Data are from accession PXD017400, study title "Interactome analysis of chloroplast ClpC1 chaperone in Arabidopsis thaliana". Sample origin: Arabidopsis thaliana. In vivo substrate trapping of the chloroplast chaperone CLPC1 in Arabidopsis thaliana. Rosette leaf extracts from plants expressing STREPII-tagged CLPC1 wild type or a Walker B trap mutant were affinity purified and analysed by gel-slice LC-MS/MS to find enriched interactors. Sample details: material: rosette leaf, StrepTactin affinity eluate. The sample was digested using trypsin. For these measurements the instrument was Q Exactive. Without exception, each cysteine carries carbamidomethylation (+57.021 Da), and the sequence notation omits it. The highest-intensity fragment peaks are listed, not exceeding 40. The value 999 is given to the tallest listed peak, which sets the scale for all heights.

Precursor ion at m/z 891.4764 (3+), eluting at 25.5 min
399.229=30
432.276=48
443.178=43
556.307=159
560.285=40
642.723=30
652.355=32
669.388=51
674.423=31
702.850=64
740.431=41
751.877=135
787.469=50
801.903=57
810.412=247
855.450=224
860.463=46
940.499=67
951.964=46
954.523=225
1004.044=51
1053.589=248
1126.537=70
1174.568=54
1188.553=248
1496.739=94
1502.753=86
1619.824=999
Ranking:
  GQEKIIADVVPSEEFDKNAGIKSVV: fairly high
Calculated mass: 2671.4069 Da | Bonds covered: 8 of 24 | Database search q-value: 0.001 | Measured neutral mass: 2671.407 Da | Order not fixed by the main ion series: G1-I5, P11-K17, N18-I21, K22-V25
Annotation: 432.276 (y4), 443.178 (internal PSEE), 556.307 (b5), 652.355 (b6-NH3), 669.388 (b6), 740.431 (b7), 787.469 (y8), 801.903 (y15-NH3^2), 810.412 (y15^2), 855.450 (b8), 954.523 (b9), 1053.589 (b10), 1619.824 (y15)